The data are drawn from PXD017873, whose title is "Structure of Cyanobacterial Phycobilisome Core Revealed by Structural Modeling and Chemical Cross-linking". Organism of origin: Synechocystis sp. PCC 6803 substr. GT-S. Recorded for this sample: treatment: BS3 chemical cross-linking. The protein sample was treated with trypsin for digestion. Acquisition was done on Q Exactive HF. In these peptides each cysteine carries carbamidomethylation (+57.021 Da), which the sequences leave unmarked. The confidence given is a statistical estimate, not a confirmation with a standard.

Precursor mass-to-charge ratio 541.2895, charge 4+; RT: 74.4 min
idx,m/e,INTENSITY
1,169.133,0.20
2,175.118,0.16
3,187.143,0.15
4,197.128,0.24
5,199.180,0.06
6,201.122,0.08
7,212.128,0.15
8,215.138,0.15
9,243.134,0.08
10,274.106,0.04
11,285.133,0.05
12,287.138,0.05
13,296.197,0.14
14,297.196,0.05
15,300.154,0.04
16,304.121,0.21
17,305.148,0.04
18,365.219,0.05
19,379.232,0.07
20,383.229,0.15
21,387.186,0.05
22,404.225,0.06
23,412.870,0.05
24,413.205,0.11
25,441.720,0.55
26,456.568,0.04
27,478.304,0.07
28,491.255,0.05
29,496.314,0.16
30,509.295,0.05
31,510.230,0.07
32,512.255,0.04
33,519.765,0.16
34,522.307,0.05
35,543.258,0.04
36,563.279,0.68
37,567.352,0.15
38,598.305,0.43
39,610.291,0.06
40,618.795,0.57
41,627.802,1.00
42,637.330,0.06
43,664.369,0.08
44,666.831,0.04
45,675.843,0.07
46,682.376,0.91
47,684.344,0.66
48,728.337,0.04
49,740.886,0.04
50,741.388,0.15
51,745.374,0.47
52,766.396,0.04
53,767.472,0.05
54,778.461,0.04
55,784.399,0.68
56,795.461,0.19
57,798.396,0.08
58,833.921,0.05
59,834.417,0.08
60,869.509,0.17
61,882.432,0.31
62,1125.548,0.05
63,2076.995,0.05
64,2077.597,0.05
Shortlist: {"PVVSLADLLESGVHFGHQTR": "99%"}
Molecular formula: C96H152N28O29
Intensity explained: 75%
Cleavages seen: 16 of 19
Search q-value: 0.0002
Order not fixed by the main ion series: P1-V2, G16-H17, Q18-T19
Fragment annotation: 169.13 a2, 175.12 y1, 197.13 b2, 201.12 SL internal, 215.14 LE-28 internal, 243.13 LE internal, 274.11 ESG internal, 285.13 HF internal, 296.20 b3, 300.15 LAD internal, 365.22 b4-18, 383.23 b4, 387.19 SLAD internal, 404.23 y3, 441.72 y7^2, 456.57 y12^3, 478.30 b5-18, 491.26 y8^2, 496.31 b5, 519.77 y9^2, 563.28 y10^2, 567.35 b6, 598.31 y5, 618.80 y11-18^2, 627.80 y11^2, 664.37 b7-18, 682.38 b7, 684.34 y12^2, 740.89 y13^2, 745.37 y6, 795.46 b8, 798.40 y14^2, 833.92 y15^2, 834.42 y15^2 isotope, 882.43 y7, 1125.55 y10